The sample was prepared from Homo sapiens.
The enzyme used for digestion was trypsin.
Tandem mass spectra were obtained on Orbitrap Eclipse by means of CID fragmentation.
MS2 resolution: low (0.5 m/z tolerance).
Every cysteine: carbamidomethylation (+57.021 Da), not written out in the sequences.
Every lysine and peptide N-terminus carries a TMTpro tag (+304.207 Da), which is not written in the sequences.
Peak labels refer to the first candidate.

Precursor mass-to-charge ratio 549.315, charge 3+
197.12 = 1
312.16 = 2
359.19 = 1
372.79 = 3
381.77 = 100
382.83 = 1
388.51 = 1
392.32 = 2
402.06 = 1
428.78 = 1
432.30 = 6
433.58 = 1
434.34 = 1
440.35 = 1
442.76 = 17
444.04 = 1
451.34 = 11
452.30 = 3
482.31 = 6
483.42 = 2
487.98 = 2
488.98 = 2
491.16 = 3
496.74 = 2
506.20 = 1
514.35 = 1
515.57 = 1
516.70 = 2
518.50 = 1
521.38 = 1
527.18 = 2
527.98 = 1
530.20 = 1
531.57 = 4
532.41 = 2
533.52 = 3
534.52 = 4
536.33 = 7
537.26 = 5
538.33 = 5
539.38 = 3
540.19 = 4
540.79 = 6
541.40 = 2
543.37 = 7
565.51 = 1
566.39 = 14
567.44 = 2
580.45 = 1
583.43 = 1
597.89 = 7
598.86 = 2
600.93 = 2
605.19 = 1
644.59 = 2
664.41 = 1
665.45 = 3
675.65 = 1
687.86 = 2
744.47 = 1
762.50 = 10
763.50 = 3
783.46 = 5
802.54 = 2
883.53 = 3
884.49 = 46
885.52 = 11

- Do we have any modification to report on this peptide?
  No.

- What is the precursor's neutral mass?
  Computed: 1644.923 Da. Method: (m/z − 1.00728) × 3.

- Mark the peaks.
  y1+ +K = 451.34; y2+ +D = 566.39; y3+ +V = 665.45; y4+ +P = 762.50; y4++ = 381.77; y5++ +T = 432.30; b4+ = 783.46; b5+ +T = 884.49; b5++ = 442.76; b7++ +PV = 540.79; y4-H2O++ = 372.79; b6-H2O++ = 482.31; y1+ isotope = 452.30; y2+ isotope = 567.44; y4+ isotope = 763.50; b5+ isotope = 885.52

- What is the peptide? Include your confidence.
  SYDLTPVDK (prob. 99%)

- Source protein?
  Sec1 family domain-containing protein 1 (SCFD1, Q8WVM8), residues 316 to 324.